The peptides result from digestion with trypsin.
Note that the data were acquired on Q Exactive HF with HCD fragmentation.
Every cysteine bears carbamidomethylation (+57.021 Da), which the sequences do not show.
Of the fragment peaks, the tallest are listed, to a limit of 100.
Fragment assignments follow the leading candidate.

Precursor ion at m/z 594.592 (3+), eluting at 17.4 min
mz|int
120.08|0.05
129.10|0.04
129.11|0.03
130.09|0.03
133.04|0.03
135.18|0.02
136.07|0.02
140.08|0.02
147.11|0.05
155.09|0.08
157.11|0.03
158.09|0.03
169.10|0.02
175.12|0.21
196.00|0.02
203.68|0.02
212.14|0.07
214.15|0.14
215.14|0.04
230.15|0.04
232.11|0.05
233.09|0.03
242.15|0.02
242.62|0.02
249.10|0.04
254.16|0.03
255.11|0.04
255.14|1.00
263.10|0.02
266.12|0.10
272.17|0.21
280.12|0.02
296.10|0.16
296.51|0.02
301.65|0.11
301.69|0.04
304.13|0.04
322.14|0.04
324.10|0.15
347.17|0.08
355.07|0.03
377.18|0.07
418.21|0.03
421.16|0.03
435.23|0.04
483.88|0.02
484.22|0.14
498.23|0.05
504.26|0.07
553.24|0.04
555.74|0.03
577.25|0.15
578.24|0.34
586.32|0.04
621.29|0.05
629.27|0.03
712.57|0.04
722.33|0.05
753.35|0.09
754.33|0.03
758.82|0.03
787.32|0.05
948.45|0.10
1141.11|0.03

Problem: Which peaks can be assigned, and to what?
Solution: 175.12 [y1], 347.17 [y3], 484.22 [y4], 242.62 [y4++], 621.29 [y5], 722.33 [y6], 498.23 [y8++], 555.74 [y9++], 629.27 [y10++], 758.82 [y12++], 266.12 [b2], 787.32 [b6], 157.11 [y1-H2O], 158.09 [y1-NH3], 249.10 [b2-NH3], 120.08 [imm(F)], 129.11 [imm(R)], 133.04 [imm(C(cam))]

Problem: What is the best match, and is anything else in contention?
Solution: HQCVFDLCTHHGDR (very strong, 99%)

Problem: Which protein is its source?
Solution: Mucin-2 (Fcgbpl1, E9PVG8), residues 2250 to 2263.

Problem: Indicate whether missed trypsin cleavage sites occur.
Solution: No, none.

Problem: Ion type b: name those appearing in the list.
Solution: b2 and b6.